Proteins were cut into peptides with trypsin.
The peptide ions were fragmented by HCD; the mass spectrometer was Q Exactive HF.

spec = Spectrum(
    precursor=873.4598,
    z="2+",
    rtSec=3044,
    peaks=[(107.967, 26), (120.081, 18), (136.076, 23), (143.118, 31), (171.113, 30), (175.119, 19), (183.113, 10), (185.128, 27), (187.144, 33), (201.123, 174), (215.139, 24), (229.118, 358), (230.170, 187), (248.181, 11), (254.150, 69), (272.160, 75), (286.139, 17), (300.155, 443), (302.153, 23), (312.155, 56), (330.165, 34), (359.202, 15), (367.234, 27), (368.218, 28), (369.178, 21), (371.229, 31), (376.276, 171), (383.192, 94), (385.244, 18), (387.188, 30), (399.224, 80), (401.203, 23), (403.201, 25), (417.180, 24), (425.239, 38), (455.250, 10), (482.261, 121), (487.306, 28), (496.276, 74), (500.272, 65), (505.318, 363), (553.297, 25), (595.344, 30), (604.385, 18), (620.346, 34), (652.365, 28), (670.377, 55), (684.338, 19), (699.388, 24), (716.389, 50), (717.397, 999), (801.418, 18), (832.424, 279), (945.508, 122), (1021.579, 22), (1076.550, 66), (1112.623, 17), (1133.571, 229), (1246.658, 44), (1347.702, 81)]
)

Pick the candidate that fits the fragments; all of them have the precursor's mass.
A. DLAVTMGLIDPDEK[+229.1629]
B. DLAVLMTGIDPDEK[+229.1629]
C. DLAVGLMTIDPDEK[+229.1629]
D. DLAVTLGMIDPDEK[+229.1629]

Option D. The matched b and y ions number 13 for A, 11 for B, 11 for C and 16 for D.

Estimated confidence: 0.99
Assigned peaks:
717.397  y4
300.155  b3
505.318  y2
229.118  b2
832.424  y5
1133.571  y8
230.170  tag ion
201.123  a2
376.276  y1
945.508  y6
482.261  b5-H2O
1347.702  y10
399.224  b4
272.160  a3
1076.550  y7
500.272  b5
670.377  b7
1246.658  y9
620.346  y3
187.144  internal TL-CO
143.118  internal AV-CO
371.229  a4
595.344  b6-H2O
171.113  internal AV
652.365  b7-H2O
487.306  y2-H2O
185.128  internal LA
403.201  internal TLGM
699.388  y4-H2O
417.180  internal GMID
215.139  internal TL
302.153  internal LGM
385.244  internal LAVT
801.418  b8